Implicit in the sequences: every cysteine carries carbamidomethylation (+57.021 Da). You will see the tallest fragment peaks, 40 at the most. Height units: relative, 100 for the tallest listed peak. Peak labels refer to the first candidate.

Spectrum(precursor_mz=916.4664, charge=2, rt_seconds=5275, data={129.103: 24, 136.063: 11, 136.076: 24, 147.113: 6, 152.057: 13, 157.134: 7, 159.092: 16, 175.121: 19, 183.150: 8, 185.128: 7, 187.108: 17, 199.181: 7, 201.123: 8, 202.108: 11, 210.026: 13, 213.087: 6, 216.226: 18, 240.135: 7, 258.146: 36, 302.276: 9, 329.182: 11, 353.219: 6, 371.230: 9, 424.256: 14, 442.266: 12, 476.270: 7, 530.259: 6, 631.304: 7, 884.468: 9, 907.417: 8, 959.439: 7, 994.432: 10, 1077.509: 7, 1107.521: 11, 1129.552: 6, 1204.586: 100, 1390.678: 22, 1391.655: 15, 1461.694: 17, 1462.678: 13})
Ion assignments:
ion	m/z
y1 +R	175.121
y4 +PEE	530.259
y5 +T	631.304
y7 +FE	907.417
y8 +S	994.432
y9 +L	1107.521
y10 +P	1204.586
y11 +W	1390.678
y12 +A	1461.694
b2 +SV	187.108
b3 +A	258.146
b4 +I	371.230
b5 +A	442.266
b3-H2O	240.135
b4-H2O	353.219
b5-H2O	424.256
internal-AI-CO	157.134
internal-AI	185.128
internal-LS	201.123
imm. W	159.092
Sequence: SVAIAWPLSFETPEER (prob. 99%)
Modified residues: none
Monoisotopic mass: 1830.9152 Da
Precursor error: +1.7 ppm
Intensity explained: 60%
Bond coverage: 11 of 15
Source protein: Insulysin (Esi_0007_0230, D8LRX2)
Protein positions: 399-414
Species: Ectocarpus siliculosus
Observed mass: 1830.918 Da

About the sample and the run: The analysed material came from Ectocarpus siliculosus. The sample: strain: Ec32; material: histones from isolated nuclei; extract: acid-extracted histones, SDS-PAGE gel band, protease digest. The digesting enzyme was trypsin. Instrument: Q Exactive HF-X, HCD.